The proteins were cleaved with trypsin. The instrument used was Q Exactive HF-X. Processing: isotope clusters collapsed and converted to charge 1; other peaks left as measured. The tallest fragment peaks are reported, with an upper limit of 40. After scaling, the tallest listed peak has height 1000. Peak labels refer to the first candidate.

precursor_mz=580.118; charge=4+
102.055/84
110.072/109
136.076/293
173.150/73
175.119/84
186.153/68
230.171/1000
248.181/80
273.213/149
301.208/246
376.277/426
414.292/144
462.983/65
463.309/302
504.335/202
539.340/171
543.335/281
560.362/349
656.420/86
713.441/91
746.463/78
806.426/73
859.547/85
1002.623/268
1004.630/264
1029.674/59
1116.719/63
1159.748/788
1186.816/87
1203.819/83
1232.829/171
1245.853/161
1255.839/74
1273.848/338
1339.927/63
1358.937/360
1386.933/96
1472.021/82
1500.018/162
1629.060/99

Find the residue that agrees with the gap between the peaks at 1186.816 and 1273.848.
The spacing comes out at 87.032. That corresponds to serine (S), residue mass 87.032.

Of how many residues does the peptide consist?
It contains 12 residues.

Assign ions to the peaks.
376.277: y1; 463.309: y2; 560.362: y3; 1186.816: b4; 1273.848: b5; 1386.933: b6; 462.983: b6^3; 1500.018: b7; 1629.060: b8; 543.335: y3-17; 1255.839: b5-18; 1245.853: a5; 1358.937: a6; 1472.021: a7; 102.055: immonium E; 230.171: cleaved tag

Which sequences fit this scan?
[+229.1629]-EK[+229.1629]K[+229.1629]ISILEEPSK[+229.1629]
ID confidence: very strong, 99%
Other contenders: n/a

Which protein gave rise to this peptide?
SPATS2-like protein (SPATS2L, Q9NUQ6), residues 131 to 142.